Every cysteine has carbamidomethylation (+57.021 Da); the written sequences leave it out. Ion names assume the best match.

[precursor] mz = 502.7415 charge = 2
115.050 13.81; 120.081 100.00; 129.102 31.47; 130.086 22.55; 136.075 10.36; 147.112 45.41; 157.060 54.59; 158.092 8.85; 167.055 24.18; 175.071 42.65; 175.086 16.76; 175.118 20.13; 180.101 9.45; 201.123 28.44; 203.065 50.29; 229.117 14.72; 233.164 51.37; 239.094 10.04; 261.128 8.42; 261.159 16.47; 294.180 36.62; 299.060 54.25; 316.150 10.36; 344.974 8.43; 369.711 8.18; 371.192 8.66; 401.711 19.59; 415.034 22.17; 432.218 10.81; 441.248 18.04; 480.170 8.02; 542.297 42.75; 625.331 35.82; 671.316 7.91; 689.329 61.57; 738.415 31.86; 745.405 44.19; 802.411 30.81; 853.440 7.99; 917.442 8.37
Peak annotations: immonium F 120.081 | y5 689.329 | b2 203.065 | y1 147.112 | y4 542.297 | a2 175.071 | y2 294.180 | y5-CH4SO 625.331 | y6-CH4SO 738.415 | y1-H2O 129.102 | y6 802.411 | internal DI-CO 201.123 | y1-NH3 130.086 | y6 2+ 401.711 | y3 441.248 | internal DI 229.117 | b3 316.150 | internal IM(+15.99) 261.128 | y7 917.442 | y6-CH4SO 2+ 369.711 | y7-CH4SO 853.440 | y5-H2O 671.316
First choice: SDIM(+15.99)TFFK (secure, 99%)
Modified residues: oxidation on M4
Mass error: -0.0 ppm
Explained intensity: 63%
Bonds covered: 7 of 7
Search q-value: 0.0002
Precursor neutral mass: 1003.468 Da

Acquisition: Source organism: Marchantia polymorpha. Recorded for this sample: run type: fraction series; material: thallus with rhizoids; pooled conditions: Tak-1, Tak-2, Mpfer-1, Mpmri-1; extract: strong cation exchange fractionation; fraction: SCX fraction 6. Digestion enzyme: trypsin. Which instrument and fragmentation? Q Exactive Plus and HCD.